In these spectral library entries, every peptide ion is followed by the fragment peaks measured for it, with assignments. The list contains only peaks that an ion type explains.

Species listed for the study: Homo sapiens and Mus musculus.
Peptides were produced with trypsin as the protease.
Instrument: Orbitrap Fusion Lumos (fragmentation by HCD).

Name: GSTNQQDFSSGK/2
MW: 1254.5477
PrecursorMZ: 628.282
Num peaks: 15
204.135 29 y2
228.098 27 b3-H2O
291.166 58 y3
342.140 13 b4-H2O
360.150 19 b4
378.199 77 y4
488.212 14 b5
525.267 48 y5
640.294 73 y6
751.323 28 y7-NH3
768.353 100 y7
879.384 48 y8-NH3
896.410 75 y8
1010.452 67 y9
1111.502 20 y10
Match confidence: 0.99

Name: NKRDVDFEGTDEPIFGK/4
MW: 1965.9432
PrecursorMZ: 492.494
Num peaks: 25
147.113 19 y1
183.149 21 internal PI-CO
204.134 25 y2
211.144 11 internal PI
217.082 8 internal TD
245.077 15 internal DE
281.173 59 y5²⁺
351.203 76 y3
438.222 15 b7²⁺
464.287 30 y4
502.743 27 b8²⁺
522.248 7 b9-H2O²⁺
531.254 21 b9²⁺
561.339 100 y5
572.772 17 b10-H2O²⁺
581.779 13 b10²⁺
630.286 27 b11-H2O²⁺
639.291 70 b11²⁺
672.372 13 y6-H2O
690.375 8 y6
694.807 13 b12-H2O²⁺
703.812 23 b12²⁺
728.368 28 b6
875.436 9 b7
1004.477 12 b8
Match confidence: 0.99

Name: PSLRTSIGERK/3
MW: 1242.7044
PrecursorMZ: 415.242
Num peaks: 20
147.113 1 y1
157.097 5 a2
185.092 2 b2
286.151 2 internal ER
303.214 2 y2
321.682 4 b6²⁺
409.239 2 precursor-H2O³⁺
409.569 2 precursor-NH3³⁺
473.775 2 y8²⁺
489.278 14 y4
521.806 2 y9-NH3²⁺
530.317 16 y9²⁺
564.828 7 y10-H2O²⁺
565.323 12 y10-NH3²⁺
573.833 100 y10²⁺
602.362 3 y5
624.346 2 b6-H2O
642.357 6 b6
689.393 2 y6
790.440 3 y7
Match confidence: 0.90

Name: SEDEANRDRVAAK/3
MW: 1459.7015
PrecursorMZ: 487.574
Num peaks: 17
147.113 9 y1
189.087 43 a2
217.082 21 b2
332.110 4 b3
371.230 3 y4-NH3
481.572 4 precursor-H2O³⁺
500.786 7 y9²⁺
556.303 4 y10-H2O²⁺
556.798 5 y10-NH3²⁺
565.308 21 y10²⁺
613.816 14 y11-H2O²⁺
614.311 21 y11-NH3²⁺
622.288 5 b11²⁺
622.821 100 y11²⁺
657.806 22 b12²⁺
678.337 7 y12-H2O²⁺
687.343 27 y12²⁺
Match confidence: 0.99

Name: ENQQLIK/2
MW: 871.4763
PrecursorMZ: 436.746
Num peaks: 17
147.113 100 y1
226.082 39 b2-H2O
243.109 9 internal NQ
244.093 6 b2
257.125 7 internal QQ
260.197 58 y2
354.141 32 b3-H2O
355.125 7 b3-NH3
371.168 14 internal NQQ
373.281 31 y3
482.199 32 b4-H2O
484.313 19 y4-NH3
501.339 22 y4
595.283 13 b5-H2O
612.371 27 y5-NH3
629.397 26 y5
743.440 18 y6
Match confidence: 0.99